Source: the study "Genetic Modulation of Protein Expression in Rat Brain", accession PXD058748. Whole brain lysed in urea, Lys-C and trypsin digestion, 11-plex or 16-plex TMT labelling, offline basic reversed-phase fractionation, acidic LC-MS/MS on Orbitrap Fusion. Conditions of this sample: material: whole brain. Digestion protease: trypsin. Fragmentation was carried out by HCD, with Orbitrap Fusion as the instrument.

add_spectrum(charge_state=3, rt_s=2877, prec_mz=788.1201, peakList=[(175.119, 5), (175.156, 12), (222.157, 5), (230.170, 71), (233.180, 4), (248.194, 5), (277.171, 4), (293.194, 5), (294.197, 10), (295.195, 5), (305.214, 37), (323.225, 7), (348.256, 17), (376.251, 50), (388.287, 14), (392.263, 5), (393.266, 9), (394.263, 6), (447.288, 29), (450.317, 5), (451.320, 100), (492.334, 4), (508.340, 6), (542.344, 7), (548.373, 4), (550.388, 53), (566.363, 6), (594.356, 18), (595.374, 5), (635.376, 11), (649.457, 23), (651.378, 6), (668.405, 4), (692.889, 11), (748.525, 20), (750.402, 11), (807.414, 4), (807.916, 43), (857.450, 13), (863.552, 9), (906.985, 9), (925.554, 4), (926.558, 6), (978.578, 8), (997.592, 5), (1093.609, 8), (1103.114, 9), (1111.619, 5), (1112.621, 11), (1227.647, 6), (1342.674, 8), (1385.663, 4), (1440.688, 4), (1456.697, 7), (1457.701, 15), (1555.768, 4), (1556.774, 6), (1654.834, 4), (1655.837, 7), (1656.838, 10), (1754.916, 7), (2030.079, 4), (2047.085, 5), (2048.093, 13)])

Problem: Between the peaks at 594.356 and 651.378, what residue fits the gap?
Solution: Peak-to-peak difference 57.022; matches glycine (G), residue mass 57.021.

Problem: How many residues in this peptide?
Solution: Residues: 14.

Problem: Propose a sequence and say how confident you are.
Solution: [TMTpro]-AAFGK[TMTpro]ADDDDVVVK[TMTpro] (confidence 99%)

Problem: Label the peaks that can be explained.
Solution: [(305.214, "cleaved tag"), (348.256, "a1"), (376.251, "b1"), (447.288, "b2"), (451.320, "y1"), (542.344, "b5(2+)"), (550.388, "y2"), (566.363, "a3"), (594.356, "b3"), (635.376, "b7(2+)"), (649.457, "y3"), (651.378, "b4"), (692.889, "b8(2+)"), (748.525, "y4"), (750.402, "b9(2+)"), (807.916, "b10(2+)"), (857.450, "b11(2+)"), (863.552, "y5"), (906.985, "b12(2+)"), (978.578, "y6"), (1093.609, "y7")]

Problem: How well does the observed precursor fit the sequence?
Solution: Computed m/z 788.1193, giving +1.0 ppm error.

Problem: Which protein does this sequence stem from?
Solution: Talin 2 (Tln2, D3ZA84), residues 2495 to 2508; number of other genes with the same peptide: 1.

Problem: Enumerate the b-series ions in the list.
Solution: b1, b2, b3, b4, b5, b7, b8, b9, b10, b11 and b12.